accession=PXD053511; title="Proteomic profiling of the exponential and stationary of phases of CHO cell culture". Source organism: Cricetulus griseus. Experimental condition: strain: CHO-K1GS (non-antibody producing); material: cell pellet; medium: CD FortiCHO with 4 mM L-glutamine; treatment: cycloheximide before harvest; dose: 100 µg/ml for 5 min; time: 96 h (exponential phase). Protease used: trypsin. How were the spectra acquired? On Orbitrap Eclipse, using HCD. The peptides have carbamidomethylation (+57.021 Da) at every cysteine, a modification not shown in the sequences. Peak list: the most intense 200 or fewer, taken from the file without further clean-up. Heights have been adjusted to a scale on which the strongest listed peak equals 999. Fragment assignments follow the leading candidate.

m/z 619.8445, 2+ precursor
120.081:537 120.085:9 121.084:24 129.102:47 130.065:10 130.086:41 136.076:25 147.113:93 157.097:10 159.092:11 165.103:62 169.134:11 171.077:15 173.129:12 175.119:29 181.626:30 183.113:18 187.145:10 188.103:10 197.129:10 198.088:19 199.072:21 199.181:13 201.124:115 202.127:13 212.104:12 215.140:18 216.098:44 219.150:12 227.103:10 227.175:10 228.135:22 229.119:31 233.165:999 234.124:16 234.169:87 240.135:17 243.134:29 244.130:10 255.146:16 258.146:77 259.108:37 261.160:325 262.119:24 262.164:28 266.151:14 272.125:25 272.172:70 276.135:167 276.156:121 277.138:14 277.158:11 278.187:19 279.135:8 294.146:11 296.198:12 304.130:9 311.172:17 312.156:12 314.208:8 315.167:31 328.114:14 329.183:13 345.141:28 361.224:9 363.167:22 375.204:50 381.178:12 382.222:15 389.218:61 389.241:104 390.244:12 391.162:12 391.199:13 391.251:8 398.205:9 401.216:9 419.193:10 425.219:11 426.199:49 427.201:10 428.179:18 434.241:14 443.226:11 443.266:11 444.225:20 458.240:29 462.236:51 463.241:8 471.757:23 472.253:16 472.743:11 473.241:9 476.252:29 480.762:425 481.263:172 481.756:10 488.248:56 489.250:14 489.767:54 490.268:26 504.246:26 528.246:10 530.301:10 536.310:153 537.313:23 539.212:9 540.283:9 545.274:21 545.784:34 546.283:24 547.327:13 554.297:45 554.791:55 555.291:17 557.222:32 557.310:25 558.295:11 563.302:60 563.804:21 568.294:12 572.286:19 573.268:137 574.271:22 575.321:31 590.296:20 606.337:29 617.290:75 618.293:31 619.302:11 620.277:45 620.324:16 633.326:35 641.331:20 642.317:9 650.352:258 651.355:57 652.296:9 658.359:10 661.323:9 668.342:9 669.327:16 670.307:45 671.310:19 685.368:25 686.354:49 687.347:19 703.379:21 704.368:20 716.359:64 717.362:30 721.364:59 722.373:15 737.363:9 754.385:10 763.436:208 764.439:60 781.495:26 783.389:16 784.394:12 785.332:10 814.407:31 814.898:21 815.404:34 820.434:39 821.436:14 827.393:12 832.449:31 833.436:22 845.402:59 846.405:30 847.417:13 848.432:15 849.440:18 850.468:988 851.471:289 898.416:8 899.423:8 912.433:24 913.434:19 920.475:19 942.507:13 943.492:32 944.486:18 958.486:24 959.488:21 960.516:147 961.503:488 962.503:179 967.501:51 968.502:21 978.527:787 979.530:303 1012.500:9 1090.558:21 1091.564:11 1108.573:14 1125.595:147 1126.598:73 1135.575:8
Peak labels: 120.081: imm. F; 121.084: imm. F isotope; 129.102: y1-18; 130.086: y1-17; 147.113: y1; 173.129: int SL-28; 183.113: int SL-18; 188.103: int QS-28; 198.088: int QS-18; 201.124: int SL; 202.127: int SL isotope; 215.140: int LE-28; 216.098: int QS; 228.135: int LN; 233.165: a2; 234.124: int NF-28; 234.169: a2 isotope; 243.134: int LE; 258.146: y2-18; 261.160: b2; 262.119: int NF; 262.164: b2 isotope; 276.135: int FQ; 276.156: y2; 277.138: int FQ isotope; 277.158: y2 isotope; 311.172: int QSL-18; 315.167: int SLN; 329.183: int QSL; 361.224: a3; 363.167: int FQS; 375.204: int LNF; 382.222: y6^2; 389.218: b3; 389.241: y3; 390.244: y3 isotope; 443.226: int QSLN; 458.240: b4-18; 462.236: int SLNF; 463.241: int SLNF isotope; 476.252: b4; 480.762: y8-18^2; 481.263: y8-18^2 isotope; 489.767: y8^2; 490.268: y8^2 isotope; 504.246: int NFLE; 536.310: y4; 537.313: y4 isotope; 554.297: y9-18^2; 554.791: y9-17^2; 555.291: y9-17^2 isotope; 563.302: y9^2; 563.804: y9^2 isotope; 633.326: y5-17; 650.352: y5; 651.355: y5 isotope; 685.368: b6-18; 686.354: b6-17; 703.379: b6; 763.436: y6; 764.439: y6 isotope; 850.468: y7; 851.471: y7 isotope; 960.516: y8-18; 961.503: y8-17; 962.503: y8-17 isotope; 978.527: y8; 979.530: y8 isotope; 1108.573: y9-17; 1125.595: y9; 1126.598: y9 isotope
Candidate peptides: {"LFQSLNFLEK": 0.99}
Modifications: none
Elemental formula: C59H91N13O16
Intensity explained: 76%
Backbone bonds with an ion: 9 of 9
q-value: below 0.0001
Measured neutral mass: 1237.674 Da